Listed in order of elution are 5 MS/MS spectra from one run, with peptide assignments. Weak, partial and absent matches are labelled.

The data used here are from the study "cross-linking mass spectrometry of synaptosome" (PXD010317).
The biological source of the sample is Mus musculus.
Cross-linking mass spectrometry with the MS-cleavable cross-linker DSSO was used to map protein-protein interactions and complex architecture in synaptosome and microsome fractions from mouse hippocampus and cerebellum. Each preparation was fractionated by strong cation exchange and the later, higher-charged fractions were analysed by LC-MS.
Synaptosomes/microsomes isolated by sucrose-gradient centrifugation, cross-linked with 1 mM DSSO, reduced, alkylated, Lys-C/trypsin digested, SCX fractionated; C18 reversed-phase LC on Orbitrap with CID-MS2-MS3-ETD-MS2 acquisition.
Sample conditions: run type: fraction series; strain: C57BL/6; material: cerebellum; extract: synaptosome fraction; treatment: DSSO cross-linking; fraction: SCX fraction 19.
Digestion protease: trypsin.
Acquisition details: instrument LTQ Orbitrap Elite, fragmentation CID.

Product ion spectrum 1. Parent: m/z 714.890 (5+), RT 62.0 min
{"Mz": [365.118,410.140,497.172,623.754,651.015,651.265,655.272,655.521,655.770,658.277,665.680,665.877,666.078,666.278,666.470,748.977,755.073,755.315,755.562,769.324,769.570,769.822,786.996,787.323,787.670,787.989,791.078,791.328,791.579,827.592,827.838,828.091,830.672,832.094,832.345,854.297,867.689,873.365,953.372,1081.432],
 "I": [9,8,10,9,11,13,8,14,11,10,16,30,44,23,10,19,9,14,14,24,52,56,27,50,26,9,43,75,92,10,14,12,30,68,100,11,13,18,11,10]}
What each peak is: {"y22+++": 748.977, "y23+++ +N": 786.996, "y24+++ +M": 830.672, "y25+++ +Q": 873.365, "y32^5": 665.680, "b3+ +N(+0.98)MY": 410.140, "b4+ +S": 497.172, "b8+": 854.297, "b9+ +V": 953.372, "b10+ +Q": 1081.432, "y32^5 isotope": 665.877, "y32^5 2nd isotope": 666.078, "y32^5 3rd isotope": 666.278, "y23+++ isotope": 787.323}
Candidates: {"N(+0.98)MYSGGENVQMNGDTPHDGGHGGGGHGDC(+57.02)EELQR": "50%", "another sequence or form": "50%"}

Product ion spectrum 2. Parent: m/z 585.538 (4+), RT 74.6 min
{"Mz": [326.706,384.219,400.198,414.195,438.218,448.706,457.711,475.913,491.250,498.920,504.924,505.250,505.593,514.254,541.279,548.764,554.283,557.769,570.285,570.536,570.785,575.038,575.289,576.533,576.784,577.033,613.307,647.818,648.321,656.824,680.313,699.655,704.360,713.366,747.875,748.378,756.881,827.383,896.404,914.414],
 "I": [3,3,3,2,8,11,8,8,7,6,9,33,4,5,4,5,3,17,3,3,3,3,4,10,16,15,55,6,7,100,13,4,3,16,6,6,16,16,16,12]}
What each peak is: {"y5++": 326.706, "y6++ +D": 384.219, "y9++ +QAD": 541.279, "y11++ +GS": 613.307, "y12++ +S": 656.824, "y12+++": 438.218, "y13++ +L": 713.366, "y13+++": 475.913, "y14++ +S": 756.881, "y14+++": 504.924, "b6+": 680.313, "b7+ +F": 827.383, "b7++": 414.195, "b8+ +S": 914.414, "b8++": 457.711, "b9++ +L": 514.254, "b10++ +S": 557.769, "y12-H2O++": 647.818, "y13-H2O++": 704.360, "y14-H2O++": 747.875, "b8-H2O+": 896.404, "b8-H2O++": 448.706, "b9-H2O++": 505.250, "b10-H2O++": 548.764, "y12-H2O++ isotope": 648.321, "y14-H2O++ isotope": 748.378}
Candidates: {"(+43.01)-NLHQSGFSLSGSQADDHIARR": "35%", "another sequence or form": "65%"}

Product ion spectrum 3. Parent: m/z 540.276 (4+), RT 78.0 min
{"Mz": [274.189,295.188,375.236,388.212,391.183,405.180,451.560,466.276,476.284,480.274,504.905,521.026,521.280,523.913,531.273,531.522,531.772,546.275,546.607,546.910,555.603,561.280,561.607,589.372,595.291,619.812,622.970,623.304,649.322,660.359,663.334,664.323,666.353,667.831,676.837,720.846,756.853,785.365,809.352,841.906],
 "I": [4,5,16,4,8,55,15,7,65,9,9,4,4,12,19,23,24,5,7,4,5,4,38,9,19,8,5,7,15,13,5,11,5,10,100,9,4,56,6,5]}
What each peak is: {"y2+ +VR": 274.189, "y3+ +T": 375.236, "y4+ +T": 476.284, "y5+ +I": 589.372, "y5++": 295.188, "b11++": 619.812, "b12++ +S": 663.334, "b13++ +D": 720.846, "b14++ +E": 785.365, "b14+++": 523.913, "b15++ +I": 841.906, "b15+++": 561.607, "b16+++ +T": 595.291}
Candidates: {"KVNDEHPAYLASDEITTVR": "90%"}
Modified residues: none | Chemical formula: C93H148N26O33 | Calculated monoisotopic mass: 2157.0702 Da | Intensity explained: 40%

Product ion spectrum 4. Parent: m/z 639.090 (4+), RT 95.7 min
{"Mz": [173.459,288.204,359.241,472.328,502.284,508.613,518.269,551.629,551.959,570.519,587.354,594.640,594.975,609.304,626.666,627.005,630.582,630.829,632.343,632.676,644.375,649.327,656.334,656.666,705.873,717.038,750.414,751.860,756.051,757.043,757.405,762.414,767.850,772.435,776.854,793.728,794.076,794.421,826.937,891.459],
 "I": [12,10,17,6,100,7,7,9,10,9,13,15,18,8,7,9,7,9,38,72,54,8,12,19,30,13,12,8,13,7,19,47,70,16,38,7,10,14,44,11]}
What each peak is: {"y2+ +LR": 288.204, "y3+ +A": 359.241, "y4+ +I": 472.328, "y5+ +S(+27.99)": 587.354, "y6+ +G": 644.375, "y7+ +Q": 772.435, "b12++": 649.327, "b13++ +L": 705.873, "b14++ +L": 762.414, "b14+++": 508.613, "b15++ +E": 826.937, "b15+++": 551.629, "b16++ +E": 891.459, "b16+++": 594.640, "b18+++ +QG": 656.334, "b21+++ +S(+27.99)IA": 756.051, "b15+++ isotope": 551.959, "b16+++ isotope": 594.975, "b18+++ isotope": 656.666}
Candidates: {"KLDPAQSASRENLLEEQGS(+27.99)IALR": "90%"}
Modified residues: formylation on S19 | Chemical formula: C107H181N33O39 | Calculated monoisotopic mass: 2552.3194 Da | Intensity explained: 43% | Protein match: Spectrin alpha chain, non-erythrocytic 1 (Sptan1, P16546) | Location: 1023-1045

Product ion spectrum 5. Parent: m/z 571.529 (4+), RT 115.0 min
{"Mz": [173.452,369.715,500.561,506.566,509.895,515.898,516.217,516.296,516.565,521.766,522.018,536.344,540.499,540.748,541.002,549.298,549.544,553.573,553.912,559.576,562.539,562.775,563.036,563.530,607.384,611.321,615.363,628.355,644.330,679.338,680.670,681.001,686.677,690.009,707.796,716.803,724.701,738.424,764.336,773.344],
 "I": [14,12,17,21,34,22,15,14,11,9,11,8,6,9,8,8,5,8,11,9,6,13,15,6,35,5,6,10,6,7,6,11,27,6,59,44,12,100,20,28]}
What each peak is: {"y4+": 536.344, "y5+ +A": 607.384, "y6+ +M": 738.424, "y6++": 369.715, "y16+++": 681.001, "b11++": 716.803, "b12++ +I": 773.344, "b12+++": 515.898, "b13+++ +M": 559.576, "b5-H2O+": 611.321, "b11-H2O++": 707.796, "b12-H2O++": 764.336}
Candidates: {"ELRTEC(+57.02)NHYNN(+0.98)IMALYLK": "30%", "ELRTEC(+57.02)N(+0.98)HYNNIMALYLK": "25%", "ELRTEC(+57.02)NHYN(+0.98)NIMALYLK": "25%", "another sequence or form": "20%"}